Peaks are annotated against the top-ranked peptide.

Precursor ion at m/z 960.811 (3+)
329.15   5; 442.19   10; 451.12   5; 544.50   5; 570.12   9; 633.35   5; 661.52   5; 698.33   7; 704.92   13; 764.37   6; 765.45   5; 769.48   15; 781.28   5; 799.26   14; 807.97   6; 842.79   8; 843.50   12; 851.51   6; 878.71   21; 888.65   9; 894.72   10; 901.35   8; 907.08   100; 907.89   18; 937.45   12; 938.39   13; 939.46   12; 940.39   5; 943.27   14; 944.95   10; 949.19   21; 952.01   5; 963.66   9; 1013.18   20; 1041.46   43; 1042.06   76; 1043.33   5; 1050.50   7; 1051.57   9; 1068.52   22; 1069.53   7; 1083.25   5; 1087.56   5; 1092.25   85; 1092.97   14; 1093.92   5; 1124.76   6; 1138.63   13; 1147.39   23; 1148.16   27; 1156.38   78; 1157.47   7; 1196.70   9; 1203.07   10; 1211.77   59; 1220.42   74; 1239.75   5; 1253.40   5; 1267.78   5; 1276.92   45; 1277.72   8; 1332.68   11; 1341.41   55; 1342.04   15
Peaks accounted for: {"633.35": "y3+", "764.37": "y4+", "901.35": "y5+", "1087.56": "y6+", "544.50": "y6++", "661.52": "y8++", "704.92": "y9++", "769.48": "y10++", "842.79": "y11++", "878.71": "y12++", "907.08": "y13++", "963.66": "y14++", "1013.18": "y15++", "1041.46": "y16++", "1092.25": "y17++", "1156.38": "y18++", "1220.42": "y19++", "1276.92": "y20++", "851.51": "y20+++", "1341.41": "y21++", "894.72": "y21+++", "329.15": "b3+", "442.19": "b4+", "570.12": "b5+", "698.33": "b6+", "799.26": "b7+", "1068.52": "b10+", "1196.70": "b12+", "1124.76": "b20++", "1253.40": "b22++", "1267.78": "y20-H2O++", "781.28": "b7-H2O+", "938.39": "b9-NH3+", "1051.57": "b10-NH3+", "888.65": "b17-H2O++ or y21-H2O+++", "937.45": "b9-H2O+ or y22+++"}
Best match: AQELQQTGVLGAFESSFWHMQEK[TMT6plex] [99%]
Backbone bonds with an ion: 19 of 22 | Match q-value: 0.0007 | Taxon: Homo sapiens | Measured neutral mass: 2879.411 Da

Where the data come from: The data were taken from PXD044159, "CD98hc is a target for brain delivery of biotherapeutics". The sample was prepared from Homo sapiens. enzyme=trypsin. Instrument used: Orbitrap Fusion. Fragmentation used: CID. Fragment masses are of low resolution, good to about 0.5 m/z.